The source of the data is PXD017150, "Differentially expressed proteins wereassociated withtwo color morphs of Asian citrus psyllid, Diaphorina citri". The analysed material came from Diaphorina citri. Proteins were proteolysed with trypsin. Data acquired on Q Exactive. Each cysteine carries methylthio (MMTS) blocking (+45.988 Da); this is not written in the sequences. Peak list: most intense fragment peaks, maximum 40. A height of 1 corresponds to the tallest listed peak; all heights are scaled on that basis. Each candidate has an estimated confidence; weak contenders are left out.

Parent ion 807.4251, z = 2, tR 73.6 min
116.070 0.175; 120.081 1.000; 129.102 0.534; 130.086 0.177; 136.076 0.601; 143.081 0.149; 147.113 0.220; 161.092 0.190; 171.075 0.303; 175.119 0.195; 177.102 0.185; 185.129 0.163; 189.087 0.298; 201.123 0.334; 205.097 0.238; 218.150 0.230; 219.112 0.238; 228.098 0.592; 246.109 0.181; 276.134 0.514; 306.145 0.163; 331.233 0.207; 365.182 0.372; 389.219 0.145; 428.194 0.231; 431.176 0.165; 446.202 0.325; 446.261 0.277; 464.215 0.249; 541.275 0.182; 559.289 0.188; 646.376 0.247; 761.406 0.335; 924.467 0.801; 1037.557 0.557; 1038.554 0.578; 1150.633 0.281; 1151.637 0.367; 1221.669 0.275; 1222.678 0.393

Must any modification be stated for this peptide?
None to report.

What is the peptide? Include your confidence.
STGFALIYDSIDLAK
Posterior probability: 99%

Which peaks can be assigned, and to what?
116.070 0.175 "unknown"; 120.081 1.000 "immonium F"; 129.102 0.534 "y1-H2O"; 130.086 0.177 "y1-NH3"; 136.076 0.601 "immonium Y"; 143.081 0.149 "unknown"; 147.113 0.220 "y1"; 161.092 0.190 "a2"; 171.075 0.303 "b2-H2O"; 175.119 0.195 "unknown"; 177.102 0.185 "internal-GF-CO"; 185.129 0.163 "internal-AL"; 189.087 0.298 "b2"; 201.123 0.334 "y2-NH3"; 205.097 0.238 "internal-GF"; 218.150 0.230 "y2"; 219.112 0.238 "internal-FA"; 228.098 0.592 "b3-H2O"; 246.109 0.181 "b3"; 276.134 0.514 "internal-GFA"; 306.145 0.163 "internal-TGF"; 331.233 0.207 "y3"; 365.182 0.372 "unknown"; 389.219 0.145 "internal-GFAL"; 428.194 0.231 "unknown"; 431.176 0.165 "internal-DSID"; 446.202 0.325 "b5-H2O"; 446.261 0.277 "y4"; 464.215 0.249 "b5"; 541.275 0.182 "unknown"; 559.289 0.188 "b6-H2O"; 646.376 0.247 "y6"; 761.406 0.335 "y7"; 924.467 0.801 "y8"; 1037.557 0.557 "y9"; 1038.554 0.578 "y9 M+1"; 1150.633 0.281 "y10"; 1151.637 0.367 "y10 M+1"; 1221.669 0.275 "y11"; 1222.678 0.393 "y11 M+1"

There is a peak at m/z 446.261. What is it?
Peak m/z 446.261 -> y4: the last 4 residues (DLAK), charge 1+.